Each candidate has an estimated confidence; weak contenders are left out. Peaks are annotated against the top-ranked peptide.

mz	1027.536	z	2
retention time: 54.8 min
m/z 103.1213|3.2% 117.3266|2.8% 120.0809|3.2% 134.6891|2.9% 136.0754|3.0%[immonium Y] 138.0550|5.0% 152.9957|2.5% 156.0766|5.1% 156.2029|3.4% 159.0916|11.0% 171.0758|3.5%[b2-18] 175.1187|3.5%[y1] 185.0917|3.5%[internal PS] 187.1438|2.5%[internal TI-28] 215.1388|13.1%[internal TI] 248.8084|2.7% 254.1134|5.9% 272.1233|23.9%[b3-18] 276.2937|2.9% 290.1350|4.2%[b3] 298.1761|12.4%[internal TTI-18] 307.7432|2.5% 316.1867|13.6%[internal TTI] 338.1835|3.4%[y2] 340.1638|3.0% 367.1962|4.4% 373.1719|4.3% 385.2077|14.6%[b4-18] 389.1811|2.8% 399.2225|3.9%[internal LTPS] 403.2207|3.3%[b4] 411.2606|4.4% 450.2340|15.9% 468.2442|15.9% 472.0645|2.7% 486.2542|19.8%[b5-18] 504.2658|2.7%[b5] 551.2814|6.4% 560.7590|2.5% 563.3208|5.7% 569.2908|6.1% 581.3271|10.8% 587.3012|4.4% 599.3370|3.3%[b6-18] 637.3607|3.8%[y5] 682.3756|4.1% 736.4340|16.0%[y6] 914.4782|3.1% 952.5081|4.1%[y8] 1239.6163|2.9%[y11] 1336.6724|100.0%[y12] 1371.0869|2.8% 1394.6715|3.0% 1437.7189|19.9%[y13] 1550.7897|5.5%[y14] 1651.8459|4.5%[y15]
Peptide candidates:
- STTITLTPSAETDVSLVYR (prob. 99%)
Chemical formula: C89H148N22O33
Share of listed intensity explained: 65%
Cleavages seen: 11 of 18
Protein: Multiple epidermal growth factor-like domains protein 8 (MEGF8, Q7Z7M0)
Position in protein: 705-723

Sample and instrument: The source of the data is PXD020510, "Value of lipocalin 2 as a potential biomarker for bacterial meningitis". Material from Homo sapiens was analysed. Experimental condition: material: cerebrospinal fluid. Enzyme: trypsin. The mass spectrometer was Q Exactive HF.